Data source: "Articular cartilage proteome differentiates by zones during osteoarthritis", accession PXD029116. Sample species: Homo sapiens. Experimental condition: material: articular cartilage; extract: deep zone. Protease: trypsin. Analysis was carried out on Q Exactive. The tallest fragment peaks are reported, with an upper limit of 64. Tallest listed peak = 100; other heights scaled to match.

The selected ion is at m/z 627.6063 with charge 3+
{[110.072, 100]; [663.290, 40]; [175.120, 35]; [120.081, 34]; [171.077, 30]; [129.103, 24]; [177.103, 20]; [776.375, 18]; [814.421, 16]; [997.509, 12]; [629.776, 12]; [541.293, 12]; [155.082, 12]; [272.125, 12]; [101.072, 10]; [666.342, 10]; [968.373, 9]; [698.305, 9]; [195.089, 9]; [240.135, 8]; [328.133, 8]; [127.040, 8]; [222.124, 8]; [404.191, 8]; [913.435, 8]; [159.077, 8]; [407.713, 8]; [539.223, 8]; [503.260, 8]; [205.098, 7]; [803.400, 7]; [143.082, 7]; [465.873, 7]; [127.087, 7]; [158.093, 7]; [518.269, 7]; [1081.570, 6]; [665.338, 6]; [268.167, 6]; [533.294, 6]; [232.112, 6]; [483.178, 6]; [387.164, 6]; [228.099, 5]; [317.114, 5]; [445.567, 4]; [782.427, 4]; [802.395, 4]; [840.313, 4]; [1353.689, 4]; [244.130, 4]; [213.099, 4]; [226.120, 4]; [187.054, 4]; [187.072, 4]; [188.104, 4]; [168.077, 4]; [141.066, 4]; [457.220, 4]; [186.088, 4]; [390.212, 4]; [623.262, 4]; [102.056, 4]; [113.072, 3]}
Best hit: C(+39.99)ALGTHGC(+57.02)QHIC(+57.02)VNDR
P(correct): 0.70
Other possibilities: something else (0.30)
Matched peaks: {"101.072": "imm Q", "110.072": "imm H", "141.066": "int(GT-H2O)", "158.093": "y1-NH3", "159.077": "int(GT)", "175.120": "y1", "187.054": "a2", "195.089": "int(HG)", "328.133": "b3", "387.164": "y3-NH3", "404.191": "y3", "457.220": "y7(2+)", "483.178": "int(HGC(+57.02)Q)", "503.260": "y4", "623.262": "b6", "629.776": "y10(2+)", "663.290": "y5", "698.305": "y11(2+)", "776.375": "y6", "840.313": "b8", "913.435": "y7", "968.373": "b9"}